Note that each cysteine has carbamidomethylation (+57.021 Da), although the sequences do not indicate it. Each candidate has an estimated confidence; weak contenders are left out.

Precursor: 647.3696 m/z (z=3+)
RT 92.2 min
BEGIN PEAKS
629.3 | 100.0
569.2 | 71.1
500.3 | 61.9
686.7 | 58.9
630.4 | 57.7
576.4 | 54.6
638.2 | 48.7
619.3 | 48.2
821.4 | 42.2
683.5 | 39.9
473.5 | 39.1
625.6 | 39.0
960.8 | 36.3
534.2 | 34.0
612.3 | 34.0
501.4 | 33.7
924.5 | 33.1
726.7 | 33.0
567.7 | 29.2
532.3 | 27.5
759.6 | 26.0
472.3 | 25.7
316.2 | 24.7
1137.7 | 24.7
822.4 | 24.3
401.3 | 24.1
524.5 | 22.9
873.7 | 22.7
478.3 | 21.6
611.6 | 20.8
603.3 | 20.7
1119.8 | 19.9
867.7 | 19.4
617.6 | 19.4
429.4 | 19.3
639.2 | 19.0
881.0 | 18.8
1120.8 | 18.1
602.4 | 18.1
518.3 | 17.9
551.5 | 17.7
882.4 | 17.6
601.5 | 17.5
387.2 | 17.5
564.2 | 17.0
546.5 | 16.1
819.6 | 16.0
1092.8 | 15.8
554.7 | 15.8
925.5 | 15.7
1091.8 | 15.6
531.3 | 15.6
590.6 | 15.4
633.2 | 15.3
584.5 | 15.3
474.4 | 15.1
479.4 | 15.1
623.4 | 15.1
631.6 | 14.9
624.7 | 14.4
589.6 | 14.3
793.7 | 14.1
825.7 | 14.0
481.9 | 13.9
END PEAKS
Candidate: VEQLVNPSLSNLPAFLAK
Confidence in the match: 90%
Alternatives: none in contention
Elemental formula: C89H146N22O26 | Bond coverage: 7 of 17 | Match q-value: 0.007 | Taxon: Myxococcus xanthus | Order not fixed by the main ion series: V1-V5, P7-S8, L12-A14, F15-K18
Peak labels:
- y4, 478.3
- y5-H2O, 531.3
- b10^2+, 534.2
- b5-H2O, 551.5
- b5, 569.2
- y12^2+, 629.3
- b6, 683.5
- y13^2+, 686.7
- y7, 759.6
- b8, 867.7
- y8, 873.7
- y9, 960.8

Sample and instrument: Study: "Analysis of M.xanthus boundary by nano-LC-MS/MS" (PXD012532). The sample was taken from Myxococcus xanthus DK 1622. Digested with trypsin. Instrument used: LTQ Orbitrap Velos. Fragmentation used: CID. Fragments were measured at unit resolution, so match them within 0.5 m/z.